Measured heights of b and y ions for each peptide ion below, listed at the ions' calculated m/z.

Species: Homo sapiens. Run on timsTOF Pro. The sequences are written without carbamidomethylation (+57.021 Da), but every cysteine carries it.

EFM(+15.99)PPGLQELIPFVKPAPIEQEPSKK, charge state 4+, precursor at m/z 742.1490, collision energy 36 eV
277.118(20%) [b2]
362.240(64%) [y3]
424.154(55%) [b3]
459.293(80%) [y4]
521.206(48%) [b4]
528.290(82%) [y9²⁺]
563.809(58%) [y10²⁺]
588.335(23%) [y5]
612.335(17%) [y11²⁺]
618.259(78%) [b5]
675.281(40%) [b6]
676.383(100%) [y12²⁺]
716.394(10%) [y6]
725.917(55%) [y13²⁺]
788.365(27%) [b7]
799.451(20%) [y14²⁺]
845.436(20%) [y7]
847.977(77%) [y15²⁺]
904.519(38%) [y16²⁺]
916.423(47%) [b8]
958.520(18%) [y8]
961.062(41%) [y17²⁺]
1025.583(34%) [y18²⁺]
1045.466(52%) [b9]
1055.573(8%) [y9]
1089.612(44%) [y19²⁺]
1126.610(41%) [y10]
1158.550(51%) [b10]
1223.663(55%) [y11]
1271.634(59%) [b11]
1351.758(19%) [y12]

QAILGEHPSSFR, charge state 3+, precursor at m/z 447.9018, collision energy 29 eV
297.156(23%) [y5²⁺]
313.187(13%) [b3]
365.685(23%) [y6²⁺]
409.219(18%) [y3]
458.717(23%) [y8²⁺]
496.251(35%) [y4]
515.259(28%) [y9²⁺]
571.801(17%) [y10²⁺]
593.304(100%) [y5]
730.363(14%) [y6]
859.406(18%) [y7]
916.427(17%) [y8]
1029.511(13%) [y9]

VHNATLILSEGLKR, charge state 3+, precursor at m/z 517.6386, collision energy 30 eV
237.135(35%) [b2]
303.214(21%) [y2]
318.677(12%) [b6²⁺]
345.201(13%) [y6²⁺]
351.178(20%) [b3]
401.743(21%) [y7²⁺]
416.298(25%) [y3]
422.215(16%) [b4]
458.285(19%) [y8²⁺]
473.319(42%) [y4]
475.277(15%) [b9²⁺]
514.827(3%) [y9²⁺]
523.262(37%) [b5]
565.351(12%) [y10²⁺]
600.869(17%) [y11²⁺]
602.362(35%) [y5]
636.346(45%) [b6]
657.891(11%) [y12²⁺]
689.394(62%) [y6]
726.420(11%) [y13²⁺]
749.430(34%) [b7]
802.478(100%) [y7]
862.515(19%) [b8]
915.562(39%) [y8]
1028.646(11%) [y9]
1200.731(7%) [y11]

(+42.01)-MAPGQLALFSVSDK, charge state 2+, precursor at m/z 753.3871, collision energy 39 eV
245.095(29%) [b2]
262.140(27%) [y2]
342.148(31%) [b3]
349.172(26%) [y3]
448.240(34%) [y4]
527.228(20%) [b5]
535.272(100%) [y5]
640.312(21%) [b6]
682.341(30%) [y6]
711.349(10%) [b7]
795.425(95%) [y7]
866.462(24%) [y8]
979.546(28%) [y9]
1107.604(10%) [y10]
1164.626(30%) [y11]
1261.679(28%) [y12]

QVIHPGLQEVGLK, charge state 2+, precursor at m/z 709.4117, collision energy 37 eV
228.134(61%) [b2]
260.197(28%) [y2]
317.218(74%) [y3]
341.218(53%) [b3]
416.287(8%) [y4]
478.277(71%) [b4]
545.329(14%) [y5]
575.330(10%) [b5]
673.388(9%) [y6]
745.436(70%) [b7]
786.472(49%) [y7]
843.493(100%) [y8]
873.494(9%) [b8]
940.546(97%) [y9]
1002.537(42%) [b9]
1077.605(75%) [y10]
1101.605(9%) [b10]
1158.627(44%) [b11]
1190.689(19%) [y11]

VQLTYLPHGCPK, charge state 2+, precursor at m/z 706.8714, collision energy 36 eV
341.218(31%) [b3]
598.277(31%) [y5]
695.329(74%) [y6]
808.413(100%) [y7]
971.477(51%) [y8]
1072.524(26%) [y9]